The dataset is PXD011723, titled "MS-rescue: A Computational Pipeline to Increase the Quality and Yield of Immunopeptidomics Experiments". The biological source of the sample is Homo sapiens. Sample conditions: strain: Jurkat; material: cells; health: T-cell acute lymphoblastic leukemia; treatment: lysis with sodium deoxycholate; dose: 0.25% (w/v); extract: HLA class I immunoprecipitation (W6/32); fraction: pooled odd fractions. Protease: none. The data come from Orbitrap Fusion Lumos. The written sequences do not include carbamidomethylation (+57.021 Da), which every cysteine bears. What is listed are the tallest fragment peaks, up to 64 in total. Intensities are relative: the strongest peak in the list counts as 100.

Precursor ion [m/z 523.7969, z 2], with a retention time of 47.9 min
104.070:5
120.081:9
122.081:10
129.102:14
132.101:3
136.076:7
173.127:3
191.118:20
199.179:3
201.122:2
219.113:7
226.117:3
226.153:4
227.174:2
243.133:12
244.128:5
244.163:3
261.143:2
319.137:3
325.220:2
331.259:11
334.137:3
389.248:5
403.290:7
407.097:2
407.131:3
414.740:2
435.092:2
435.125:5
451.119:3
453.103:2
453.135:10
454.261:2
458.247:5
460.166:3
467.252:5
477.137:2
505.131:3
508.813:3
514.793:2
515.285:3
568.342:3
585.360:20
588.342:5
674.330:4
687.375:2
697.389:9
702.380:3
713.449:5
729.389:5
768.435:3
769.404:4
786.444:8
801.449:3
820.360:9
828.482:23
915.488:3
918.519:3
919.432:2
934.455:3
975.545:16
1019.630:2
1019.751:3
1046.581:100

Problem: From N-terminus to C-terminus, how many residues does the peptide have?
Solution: Its length is 9 residues.

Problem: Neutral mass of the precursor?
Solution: 1045.579 Da. Working: subtract the proton mass 1.00728 from the m/z, then multiply by 2.

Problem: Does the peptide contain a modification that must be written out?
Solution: Negative.

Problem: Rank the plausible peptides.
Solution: AFDKPKVEL
Confidence: 99%
Next best: none close

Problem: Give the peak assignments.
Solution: 120.081 -> imm(F), 132.101 -> y1, 191.118 -> a2, 219.113 -> b2, 243.133 -> y2-H2O, 261.143 -> y2, 325.220 -> PKV internal, 334.137 -> b3, 414.740 -> y7++, 454.261 -> PKVE internal, 458.247 -> b8++, 514.793 -> parent-H2O++, 515.285 -> parent-NH3++, 585.360 -> y5, 687.375 -> b6, 713.449 -> y6, 768.435 -> b7-H2O, 786.444 -> b7, 828.482 -> y7, 915.488 -> b8, 975.545 -> y8, 1046.581 -> parent

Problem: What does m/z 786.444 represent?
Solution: That's b7 at m/z 786.444, in other words the first 7 residues (AFDKPKV), charge 1+.

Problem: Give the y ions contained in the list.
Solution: y1, y2, y5, y6, y7 and y8.

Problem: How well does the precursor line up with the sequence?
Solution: The computed m/z is 523.7977; the error is therefore -1.5 ppm.

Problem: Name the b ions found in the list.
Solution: b2, b3, b6, b7 and b8.